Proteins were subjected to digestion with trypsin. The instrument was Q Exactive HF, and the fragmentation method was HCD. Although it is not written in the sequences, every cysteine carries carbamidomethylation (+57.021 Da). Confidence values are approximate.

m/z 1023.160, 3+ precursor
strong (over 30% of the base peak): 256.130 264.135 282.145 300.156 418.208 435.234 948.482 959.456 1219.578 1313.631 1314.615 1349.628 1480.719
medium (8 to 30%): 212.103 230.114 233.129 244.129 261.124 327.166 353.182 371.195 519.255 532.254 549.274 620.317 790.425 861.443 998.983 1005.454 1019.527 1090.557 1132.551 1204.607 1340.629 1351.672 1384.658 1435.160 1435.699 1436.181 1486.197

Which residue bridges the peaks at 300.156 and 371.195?
The gap comes to 71.039. The residue that fits is alanine (A), residue mass 71.037.

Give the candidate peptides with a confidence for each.
PTTAASTSSGPNPFRDEFNAASAGLANPYR 99%

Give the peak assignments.
212.103: int(PN); 230.114: int(AAS); 233.129: int(PY-CO); 244.129: int(TAA); 261.124: int(PY); 282.145: b_3-H2O; 300.156: b_3; 353.182: b_4-H2O; 371.195: b_4; 418.208: y_3-NH3; 435.234: y_3; 532.254: y_4-NH3; 549.274: y_4; 620.317: y_5; 790.425: y_7; 861.443: y_8; 948.482: y_9; 1019.527: y_10; 1090.557: y_11; 1132.551: y_21^2+; 1204.607: y_12; 1219.578: y_23^2+; 1313.631: y_25^2+; 1340.629: y_26-NH3^2+; 1351.672: y_13; 1384.658: y_27^2+; 1435.160: y_28^2+; 1480.719: y_14

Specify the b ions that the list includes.
b3 and b4.